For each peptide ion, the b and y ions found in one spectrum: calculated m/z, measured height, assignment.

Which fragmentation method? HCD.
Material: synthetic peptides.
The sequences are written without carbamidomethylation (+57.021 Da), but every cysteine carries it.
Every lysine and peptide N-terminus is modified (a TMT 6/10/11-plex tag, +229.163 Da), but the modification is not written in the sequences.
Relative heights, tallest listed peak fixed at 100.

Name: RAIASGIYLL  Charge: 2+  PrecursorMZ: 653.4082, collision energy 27
-----
132.102: 2 "y1+"
245.186: 17 "y2+"
364.734: 1 "b5++"
393.245: 2 "b6++"
408.249: 3 "y3+"
449.787: 16 "b7++"
531.319: 86 "b8++"
570.393: 1 "b3+"
587.861: 100 "b9++"
641.430: 2 "b4+"
785.483: 2 "b6+"
898.567: 10 "b7+"
1061.630: 12 "b8+"
1174.715: 1 "b9+"
-----

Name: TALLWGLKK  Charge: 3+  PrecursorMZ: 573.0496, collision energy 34
-----
331.218: 46 "b1+"
367.270: 27 "y2++"
376.276: 49 "y1+"
402.255: 35 "b2+"
423.812: 24 "y3++"
452.323: 81 "y4++"
515.339: 45 "b3+"
545.363: 100 "y5++"
601.905: 68 "y6++"
628.423: 75 "b4+"
658.447: 43 "y7++"
671.437: 46 "b8++"
693.966: 60 "y8++"
733.534: 13 "y2+"
814.502: 15 "b5+"
871.524: 13 "b6+"
903.639: 14 "y4+"
-----

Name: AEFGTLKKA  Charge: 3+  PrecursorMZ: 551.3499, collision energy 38
-----
301.207: 64 "b1+"
402.789: 17 "y3++"
430.250: 83 "b2+"
447.313: 46 "y2+"
459.331: 21 "y4++"
509.855: 17 "y5++"
538.366: 56 "y6++"
577.318: 28 "b3+"
603.368: 38 "b7++"
611.900: 100 "y7++"
634.340: 13 "b4+"
676.421: 88 "y8++"
735.387: 23 "b5+"
804.571: 13 "y3+"
848.472: 12 "b6+"
1075.724: 7 "y6+"
-----

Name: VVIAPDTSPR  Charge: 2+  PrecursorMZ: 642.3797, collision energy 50
-----
175.119: 35 "y1+"
272.172: 31 "y2+"
329.239: 100 "b1+"
359.204: 9 "y3+"
428.307: 80 "b2+"
460.251: 58 "y4+"
541.391: 38 "b3+"
575.278: 2 "y5+"
612.428: 19 "b4+"
672.331: 4 "y6+"
743.368: 2 "y7+"
824.508: 2 "b6+"
856.452: 2 "y8+"
955.521: 2 "y9+"
-----

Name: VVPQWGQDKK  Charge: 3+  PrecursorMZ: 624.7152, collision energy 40
-----
329.239: 100 "b1+"
367.270: 36 "y2++"
376.276: 15 "y1+"
424.784: 4 "y3++"
428.307: 75 "b2+"
488.813: 3 "y4++"
517.324: 10 "y5++"
525.360: 2 "b3+"
610.364: 18 "y6++"
653.418: 14 "b4+"
674.393: 7 "y7++"
722.919: 69 "y8++"
733.534: 14 "y2+"
748.935: 1 "b9++"
772.453: 12 "y9++"
839.498: 2 "b5+"
848.561: 5 "y3+"
896.519: 2 "b6+"
976.619: 3 "y4+"
1024.578: 1 "b7+"
1033.641: 14 "y5+"
1139.605: 7 "b8+"
1219.720: 9 "y6+"
1347.779: 2 "y7+"
1444.831: 5 "y8+"
1543.900: 1 "y9+"
-----

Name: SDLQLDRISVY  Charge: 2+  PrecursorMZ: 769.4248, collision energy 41
-----
182.081: 8 "y1+"
281.150: 4 "y2+"
317.202: 15 "b1+"
432.229: 100 "b2+"
433.243: 16 "y7++"
529.296: 24 "b7++"
545.313: 53 "b3+"
585.838: 3 "b8++"
629.354: 10 "b9++"
637.367: 62 "y5+"
673.372: 91 "b4+"
678.888: 4 "b10++"
752.394: 8 "y6+"
786.456: 22 "b5+"
865.478: 6 "y7+"
901.483: 52 "b6+"
993.536: 8 "y8+"
1057.584: 3 "b7+"
1106.620: 44 "y9+"
1170.668: 2 "b8+"
1221.647: 9 "y10+"
-----